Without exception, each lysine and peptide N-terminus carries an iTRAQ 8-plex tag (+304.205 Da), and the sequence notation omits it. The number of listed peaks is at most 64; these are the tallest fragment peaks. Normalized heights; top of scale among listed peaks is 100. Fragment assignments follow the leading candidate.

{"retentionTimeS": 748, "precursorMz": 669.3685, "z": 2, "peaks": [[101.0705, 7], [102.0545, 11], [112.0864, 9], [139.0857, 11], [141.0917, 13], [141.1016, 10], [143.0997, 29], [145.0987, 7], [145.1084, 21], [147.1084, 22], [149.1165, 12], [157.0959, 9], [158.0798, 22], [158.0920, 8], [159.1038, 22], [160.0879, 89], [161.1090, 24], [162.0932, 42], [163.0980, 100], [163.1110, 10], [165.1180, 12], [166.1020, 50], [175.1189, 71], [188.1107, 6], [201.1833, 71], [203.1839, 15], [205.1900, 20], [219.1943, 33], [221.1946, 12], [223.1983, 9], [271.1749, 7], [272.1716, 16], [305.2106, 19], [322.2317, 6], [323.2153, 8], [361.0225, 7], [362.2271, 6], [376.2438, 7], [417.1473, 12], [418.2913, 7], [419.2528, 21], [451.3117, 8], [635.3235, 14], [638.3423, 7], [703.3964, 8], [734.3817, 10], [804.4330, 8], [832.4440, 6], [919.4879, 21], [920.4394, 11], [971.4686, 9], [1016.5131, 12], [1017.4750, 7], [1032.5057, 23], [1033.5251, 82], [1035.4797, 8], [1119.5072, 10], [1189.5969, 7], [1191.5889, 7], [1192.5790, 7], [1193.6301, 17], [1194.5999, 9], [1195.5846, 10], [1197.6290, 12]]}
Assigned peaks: 175.1189 is y1 +R, 703.3964 is y6, 832.4440 is y7 +E, 919.4879 is y8 +S, 419.2528 is b1 +N, 635.3235 is b3 +SE, 734.3817 is b4 +V, 158.0920 is y1-NH3, 271.1749 is y2-NH3, 1032.5057 is b7-H2O, 1033.5251 is b7-NH3, 101.0705 is immonium Q, 102.0545 is immonium E, 112.0864 is immonium R-NH3, 305.2106 is cleaved tag
Peptide: NSEVQSTLR
Confidence: 95%
Lower-ranked matches: nothing close
PTMs: only the fixed ones
Formula: C48[13C]7H96N17[15N]O20
Theoretical neutral mass: 1336.7253 Da
Error: -2.2 ppm
Bonds covered: 5 of 8
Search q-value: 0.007
From protein: Oxysterol-binding protein (A0A3Q1GJD2)
Taxon: Acanthochromis polyacanthus
Residues whose order the peaks leave open: Q5-L8

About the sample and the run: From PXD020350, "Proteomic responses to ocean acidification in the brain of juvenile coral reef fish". In terms of species, the sample is from Acanthochromis polyacanthus. Recorded for this sample: material: whole brain; time: juvenile, 5 weeks old; extract: protein, tryptic peptides, SCX fractionated; mixed channels: control and elevated CO2 (short-term, long-term, inter-generational) for sensitive and tolerant parental phenotypes. Proteins were subjected to digestion with trypsin. Instrument used: Q Exactive HF.